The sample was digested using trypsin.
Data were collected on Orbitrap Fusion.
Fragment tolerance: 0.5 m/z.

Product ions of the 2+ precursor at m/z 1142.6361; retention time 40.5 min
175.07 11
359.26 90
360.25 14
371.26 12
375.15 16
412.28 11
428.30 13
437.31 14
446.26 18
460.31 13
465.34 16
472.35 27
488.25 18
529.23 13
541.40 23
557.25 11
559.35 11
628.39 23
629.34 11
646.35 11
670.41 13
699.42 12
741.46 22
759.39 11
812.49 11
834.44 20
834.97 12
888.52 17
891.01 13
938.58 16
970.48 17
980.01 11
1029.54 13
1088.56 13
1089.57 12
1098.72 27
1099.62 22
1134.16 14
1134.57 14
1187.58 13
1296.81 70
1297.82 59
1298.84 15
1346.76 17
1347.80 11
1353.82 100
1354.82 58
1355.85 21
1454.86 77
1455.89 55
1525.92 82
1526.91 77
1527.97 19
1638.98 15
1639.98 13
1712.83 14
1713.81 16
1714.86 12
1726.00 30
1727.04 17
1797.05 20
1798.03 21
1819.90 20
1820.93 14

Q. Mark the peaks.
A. 175.07 = y1 +R, 359.26 = y3 +PS, 472.35 = y4 +I, 888.52 = y8, 1098.72 = y10 +PI, 1296.81 = y12 +PT, 1353.82 = y13 +G, 1454.86 = y14 +T, 1525.92 = y15 +A, 1638.98 = y16 +I, 1726.00 = y17 +S, 1797.05 = y18 +A, 488.25 = b5, 559.35 = b6 +A, 646.35 = b7 +S, 759.39 = b8 +I, 371.26 = b4-H2O, 541.40 = b6-H2O, 628.39 = b7-H2O, 741.46 = b8-H2O, 812.49 = b9-H2O, 970.48 = b11-H2O, 460.31 = a5, 360.25 = y3 iso1, 629.34 = b7-H2O iso1, 1099.62 = y10 iso1, 1297.82 = y12 iso1, 1354.82 = y13 iso1, 1455.89 = y14 iso1, 1526.91 = y15 iso1, 1639.98 = y16 iso1, 1727.04 = y17 iso1, 1798.03 = y18 iso1

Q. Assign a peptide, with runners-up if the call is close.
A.
* IGSMVASIATGPTPITTTIIPSR (prob. 0.99)